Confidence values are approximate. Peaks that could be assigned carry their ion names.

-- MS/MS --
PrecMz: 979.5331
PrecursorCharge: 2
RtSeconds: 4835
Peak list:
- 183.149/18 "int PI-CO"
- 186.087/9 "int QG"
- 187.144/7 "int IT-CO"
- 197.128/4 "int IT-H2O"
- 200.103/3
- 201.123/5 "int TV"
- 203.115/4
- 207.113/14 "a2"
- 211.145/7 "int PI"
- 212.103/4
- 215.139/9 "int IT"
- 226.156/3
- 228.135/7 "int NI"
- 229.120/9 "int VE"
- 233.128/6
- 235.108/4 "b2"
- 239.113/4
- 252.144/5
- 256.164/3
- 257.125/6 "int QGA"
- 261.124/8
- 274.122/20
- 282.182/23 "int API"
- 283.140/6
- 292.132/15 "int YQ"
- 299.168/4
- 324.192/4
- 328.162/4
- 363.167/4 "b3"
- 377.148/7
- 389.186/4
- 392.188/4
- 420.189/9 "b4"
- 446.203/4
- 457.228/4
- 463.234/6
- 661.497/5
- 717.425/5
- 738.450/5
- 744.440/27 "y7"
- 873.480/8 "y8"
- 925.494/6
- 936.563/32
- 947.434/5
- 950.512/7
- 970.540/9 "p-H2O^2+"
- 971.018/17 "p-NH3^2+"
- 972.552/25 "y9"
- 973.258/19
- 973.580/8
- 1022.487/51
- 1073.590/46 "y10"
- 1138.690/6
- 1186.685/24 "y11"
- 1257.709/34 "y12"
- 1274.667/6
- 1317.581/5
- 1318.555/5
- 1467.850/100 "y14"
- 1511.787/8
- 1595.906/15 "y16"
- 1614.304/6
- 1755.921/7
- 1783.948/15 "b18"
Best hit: AYQGAPIAITVEGANILTR
Confidence: 90%
Also possible: n/a
Calculated monoisotopic mass: 1957.0633 Da | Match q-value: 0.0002 | Measured neutral mass: 1957.052 Da | Residues the ladder does not order: A1-Y2, P6-I7, G13-T18

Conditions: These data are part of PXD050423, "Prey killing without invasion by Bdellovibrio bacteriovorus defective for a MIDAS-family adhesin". Recorded for this sample: organism: Escherichia coli prey with Bdellovibrio bacteriovorus predator; strain: B. bacteriovorus HD100 Δbd0875 on E. coli S17-1; material: empty bdelloplasts enriched by Percoll gradient; genotype: predator deletion of bd0875 (MIDAS adhesin). Protease: trypsin. Peptides were fragmented with HCD and the spectra were recorded on Q Exactive.